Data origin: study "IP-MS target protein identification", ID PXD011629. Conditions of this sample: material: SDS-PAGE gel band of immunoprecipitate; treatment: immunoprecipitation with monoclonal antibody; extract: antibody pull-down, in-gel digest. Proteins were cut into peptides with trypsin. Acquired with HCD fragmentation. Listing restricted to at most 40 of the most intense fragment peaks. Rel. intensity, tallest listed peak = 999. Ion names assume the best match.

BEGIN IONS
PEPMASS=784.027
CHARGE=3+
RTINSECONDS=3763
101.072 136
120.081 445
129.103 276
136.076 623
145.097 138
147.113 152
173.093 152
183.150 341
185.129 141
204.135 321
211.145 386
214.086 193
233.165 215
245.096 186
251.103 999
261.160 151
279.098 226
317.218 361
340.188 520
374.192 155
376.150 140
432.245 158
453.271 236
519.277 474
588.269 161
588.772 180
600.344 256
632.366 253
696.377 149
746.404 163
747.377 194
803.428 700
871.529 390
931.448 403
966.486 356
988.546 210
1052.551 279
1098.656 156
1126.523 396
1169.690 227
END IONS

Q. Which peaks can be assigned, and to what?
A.
| m/z | ion |
|---|---|
| 101.072 | immonium Q |
| 120.081 | immonium F |
| 129.103 | y1-18 |
| 136.076 | immonium Y |
| 147.113 | y1 |
| 183.150 | internal PL-28 |
| 204.135 | y2 |
| 211.145 | internal PL |
| 233.165 | internal LF-28 |
| 251.103 | a2 |
| 261.160 | internal LF |
| 279.098 | b2 |
| 317.218 | y3 |
| 340.188 | internal PLE |
| 376.150 | b3 |
| 432.245 | y4 |
| 453.271 | internal PLEL |
| 519.277 | y5 |
| 600.344 | internal PLELF |
| 632.366 | y6 |
| 746.404 | y7 |
| 747.377 | internal PLELFM[Oxidation] |
| 803.428 | y8 |
| 966.486 | y9 |
| 1126.523 | y10 |

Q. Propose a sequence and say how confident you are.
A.
1) DYPLELFM[Oxidation]AQC[Carbamidomethyl]YGNISDLGK (prob. 99%)